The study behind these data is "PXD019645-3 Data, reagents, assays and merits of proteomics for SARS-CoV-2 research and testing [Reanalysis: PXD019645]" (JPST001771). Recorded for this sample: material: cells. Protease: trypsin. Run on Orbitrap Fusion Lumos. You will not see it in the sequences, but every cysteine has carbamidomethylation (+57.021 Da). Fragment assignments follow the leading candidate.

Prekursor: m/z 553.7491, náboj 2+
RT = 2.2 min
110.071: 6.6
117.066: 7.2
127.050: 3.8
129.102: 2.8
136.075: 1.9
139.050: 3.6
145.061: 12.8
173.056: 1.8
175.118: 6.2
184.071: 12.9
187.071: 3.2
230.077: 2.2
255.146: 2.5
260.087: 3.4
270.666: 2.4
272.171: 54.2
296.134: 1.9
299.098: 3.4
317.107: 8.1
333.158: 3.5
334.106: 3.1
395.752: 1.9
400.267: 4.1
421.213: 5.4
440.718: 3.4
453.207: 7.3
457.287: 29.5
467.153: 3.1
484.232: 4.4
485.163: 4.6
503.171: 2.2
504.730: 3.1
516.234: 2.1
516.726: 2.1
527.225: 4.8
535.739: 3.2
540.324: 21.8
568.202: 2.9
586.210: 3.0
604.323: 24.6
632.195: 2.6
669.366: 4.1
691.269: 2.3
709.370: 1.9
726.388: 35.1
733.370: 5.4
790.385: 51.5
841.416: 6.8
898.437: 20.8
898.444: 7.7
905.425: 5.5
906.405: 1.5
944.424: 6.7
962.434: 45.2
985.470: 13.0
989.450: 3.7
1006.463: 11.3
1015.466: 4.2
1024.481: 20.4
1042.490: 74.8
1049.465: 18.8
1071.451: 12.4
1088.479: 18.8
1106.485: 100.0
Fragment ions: 175.118 = y1 +R; 272.171 = y2 +P; 400.267 = y3 +K; 457.287 = y4 +G; 604.323 = y5 +M[Oxidation]; 733.370 = y6 +E; 790.385 = y7 +G; 453.207 = y8²⁺ +D; 962.434 = y9 +G; 1049.465 = y10 +S; 145.061 = b2 +GS; 317.107 = b4 +GD; 503.171 = b6 +GE; 255.146 = y2-NH3; 540.324 = y5-CH4SO; 669.366 = y6-CH4SO; 726.388 = y7-CH4SO; 841.416 = y8-CH4SO; 421.213 = y8-CH4SO²⁺; 898.437 = y9-CH4SO; 944.424 = y9-H2O; 985.470 = y10-CH4SO; 516.234 = y10-H2O²⁺; 516.726 = y10-NH3²⁺; 127.050 = b2-H2O; 184.071 = b3-H2O; 299.098 = b4-H2O; 485.163 = b6-H2O; 586.210 = b7-CH4SO; 632.195 = b7-H2O; 117.066 = a2; 1106.485 = parent; 173.056 = internal GD; 187.071 = internal GE; 230.077 = internal GDG; 260.087 = internal SGD; 333.158 = internal M[Oxidation]GK; 334.106 = internal GEM[Oxidation]
Rank 1: GSGDGEM[Oxidation]GKPR (prob. 99%)
Precursor mass error: +1.3 ppm; Explained intensity: 72%; Observed mass: 1105.484 Da; Order not fixed by the main ion series: none